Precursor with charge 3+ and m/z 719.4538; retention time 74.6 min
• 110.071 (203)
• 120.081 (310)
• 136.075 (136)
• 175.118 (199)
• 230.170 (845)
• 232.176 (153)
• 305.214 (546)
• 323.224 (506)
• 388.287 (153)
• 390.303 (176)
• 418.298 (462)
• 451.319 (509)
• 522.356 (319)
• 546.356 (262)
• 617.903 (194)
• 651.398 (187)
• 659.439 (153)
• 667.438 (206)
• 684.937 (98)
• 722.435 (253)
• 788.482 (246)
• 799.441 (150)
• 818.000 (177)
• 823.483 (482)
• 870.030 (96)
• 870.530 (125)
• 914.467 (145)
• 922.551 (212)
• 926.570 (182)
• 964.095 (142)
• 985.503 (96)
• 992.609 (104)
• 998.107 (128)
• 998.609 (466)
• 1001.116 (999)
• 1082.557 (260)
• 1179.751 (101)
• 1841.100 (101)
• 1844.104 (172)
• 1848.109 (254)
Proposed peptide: (tmtpro)-LQLE(me)K(tmtpro)VTAEAK(tmtpro) [strong]
Molecular formula: C79[13C]21H173N17[15N]6O27
Calculated mass: 2155.3398 Da
Intensity explained: 41%
Bond coverage: 9 of 10
Order taken from the database: E4-K5
Fragment annotation: 305.214 = cleaved tag, 390.303 = a1, 418.298 = b1, 451.319 = y1, 522.356 = y2, 546.356 = b2, 617.903 = b5(2+), 651.398 = y3, 659.439 = b3, 667.438 = b6(2+), 722.435 = y4, 818.000 = b9(2+), 823.483 = y5, 870.030 = y10(2+), 870.530 = y10(2+) 13C, 922.551 = y6

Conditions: Species of origin: Homo sapiens. The digestion used trypsin. The measurements used Orbitrap Exploris 480 as the mass spectrometer and HCD for fragmentation.